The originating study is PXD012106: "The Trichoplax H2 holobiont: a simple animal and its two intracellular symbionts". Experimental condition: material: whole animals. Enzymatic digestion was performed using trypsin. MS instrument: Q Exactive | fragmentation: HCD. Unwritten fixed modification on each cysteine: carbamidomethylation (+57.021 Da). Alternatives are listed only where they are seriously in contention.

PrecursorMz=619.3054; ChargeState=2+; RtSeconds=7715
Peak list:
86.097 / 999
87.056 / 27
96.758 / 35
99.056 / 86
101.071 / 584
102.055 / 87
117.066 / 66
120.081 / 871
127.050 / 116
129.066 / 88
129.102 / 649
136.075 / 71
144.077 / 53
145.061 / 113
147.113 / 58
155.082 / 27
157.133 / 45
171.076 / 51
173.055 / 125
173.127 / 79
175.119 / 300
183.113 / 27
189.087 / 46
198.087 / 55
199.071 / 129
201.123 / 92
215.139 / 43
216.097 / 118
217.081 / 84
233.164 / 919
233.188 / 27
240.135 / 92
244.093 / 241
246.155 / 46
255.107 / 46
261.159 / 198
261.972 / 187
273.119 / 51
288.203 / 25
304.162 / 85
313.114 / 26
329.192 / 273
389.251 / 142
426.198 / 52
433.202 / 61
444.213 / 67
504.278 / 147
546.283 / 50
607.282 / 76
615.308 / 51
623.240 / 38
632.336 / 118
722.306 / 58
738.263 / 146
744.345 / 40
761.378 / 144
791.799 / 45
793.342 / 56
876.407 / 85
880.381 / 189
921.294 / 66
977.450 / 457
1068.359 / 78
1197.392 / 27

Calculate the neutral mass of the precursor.
From (m/z − 1.00728) × 2 we get 1236.596 Da.

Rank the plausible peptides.
#1 FITDNTIEER, probability 99%

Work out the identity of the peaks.
imm L/I at 86.10 | imm N at 87.06 | imm E at 102.06 | imm F at 120.08 | y_1 at 175.12 | internal TD-CO at 189.09 | internal NT-H2O at 198.09 | internal TD-H2O at 199.07 | internal IT at 215.14 | internal NT at 216.10 | internal TD at 217.08 | a_2 at 233.16 | b_2 at 261.16 | y_2 at 304.16 | y_3 at 433.20 | y_4 at 546.28 | y_6-NH3 at 744.35 | y_6 at 761.38 | y_7 at 876.41 | y_8 at 977.45